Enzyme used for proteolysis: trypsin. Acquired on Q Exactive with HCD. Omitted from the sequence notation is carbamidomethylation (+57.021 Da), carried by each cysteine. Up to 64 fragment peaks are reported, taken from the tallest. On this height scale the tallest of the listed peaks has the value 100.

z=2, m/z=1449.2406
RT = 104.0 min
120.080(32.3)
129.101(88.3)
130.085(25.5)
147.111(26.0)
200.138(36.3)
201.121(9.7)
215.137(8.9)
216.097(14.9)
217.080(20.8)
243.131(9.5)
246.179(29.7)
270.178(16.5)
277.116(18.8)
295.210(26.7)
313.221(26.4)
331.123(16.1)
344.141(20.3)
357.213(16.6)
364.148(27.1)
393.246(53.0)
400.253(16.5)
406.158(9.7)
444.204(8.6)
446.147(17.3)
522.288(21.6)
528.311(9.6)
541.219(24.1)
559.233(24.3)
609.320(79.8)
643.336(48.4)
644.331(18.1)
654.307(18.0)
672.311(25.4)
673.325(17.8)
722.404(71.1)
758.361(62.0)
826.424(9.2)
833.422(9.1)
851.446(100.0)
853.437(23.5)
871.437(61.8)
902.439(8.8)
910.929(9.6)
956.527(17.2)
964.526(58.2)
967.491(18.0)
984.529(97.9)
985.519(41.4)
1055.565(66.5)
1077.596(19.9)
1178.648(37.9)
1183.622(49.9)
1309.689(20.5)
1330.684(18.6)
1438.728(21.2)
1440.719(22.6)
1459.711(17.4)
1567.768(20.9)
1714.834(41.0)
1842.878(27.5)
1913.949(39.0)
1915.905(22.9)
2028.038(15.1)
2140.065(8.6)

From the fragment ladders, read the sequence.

In neutral form, the 2+ precursor at m/z 1449.2406 has a mass of 2896.467 Da.

Reading the y ions from the C-terminus, with water plus a proton (19.018) as the start:
y1 147.111: +128.093 = K
y2 246.179: +99.068 = V
y3 393.246: +147.067 = F
y4 522.288: +129.042 = E
y5 609.320: +87.032 = S
y6 722.404: +113.084 = L/I
y7 851.446: +129.042 = E
y8 964.526: +113.080 = L/I
y9 1077.596: +113.070 = L/I
y10 1178.648: +101.052 = T
y11 1309.689: +131.041 = M
y12 1438.728: +129.039 = E
y13 1567.768: +129.040 = E
y14 1714.834: +147.066 = F
y15 1842.878: +128.044 = Q
From the last y ion up to MH+: 1054.60 = an unread stretch

b ions: N-terminus first, starting mass one proton (1.007):
b2 200.138: +199.131 = maybe A + K; order not shown
b3 313.221: +113.083 = L/I
b4 400.253: +87.032 = S
b5 528.311: +128.058 = Q
b6 643.336: +115.025 = D
b7 758.361: +115.025 = D
b8 871.437: +113.076 = L/I
b9 984.529: +113.092 = L/I
b10 1055.565: +71.036 = A
b11 1183.622: +128.057 = Q
b12 1330.684: +147.062 = F
b13 1459.711: +129.027 = E

From these steps alone: [199.131 Da]LSQDDLLAQFEEMTLLELSEFVK. L is written for L/I.

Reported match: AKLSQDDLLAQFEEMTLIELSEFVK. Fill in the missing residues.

AK weighs 199.132, for the gap of 199.131.
The whole peptide comes to 2896.478 Da, against 2896.467 measured.

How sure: 0.99
Identified fragments: 120.080 F immonium | 129.101 y1-H2O+ | 130.085 y1-NH3+ | 147.111 y1+ | 200.138 b2+ | 201.121 internal LS | 215.137 internal TL | 216.097 internal SQ | 217.080 internal SE | 243.131 internal IE | 246.179 y2+ | 277.116 internal FE | 295.210 b3-H2O+ | 313.221 b3+ | 331.123 internal SQD | 344.141 internal DDL | 364.148 internal SEF | 393.246 y3+ | 400.253 b4+ | 406.158 internal FEE | 444.204 internal LSQD | 446.147 internal SQDD | 522.288 y4+ | 528.311 b5+ | 609.320 y5+ | 643.336 b6+ | 722.404 y6+ | 758.361 b7+ | 833.422 y7-H2O+ | 851.446 y7+ | 853.437 b8-H2O+ | 871.437 b8+ | 910.929 b16++ | 956.527 a9+ | 964.526 y8+ | 984.529 b9+ | 1055.565 b10+ | 1077.596 y9+ | 1178.648 y10+ | 1183.622 b11+ | 1309.689 y11+ | 1330.684 b12+ | 1438.728 y12+ | 1440.719 parent-NH3++ | 1459.711 b13+ | 1567.768 y13+ | 1714.834 y14+ | 1842.878 y15+ | 1913.949 y16+ | 1915.905 b17-H2O+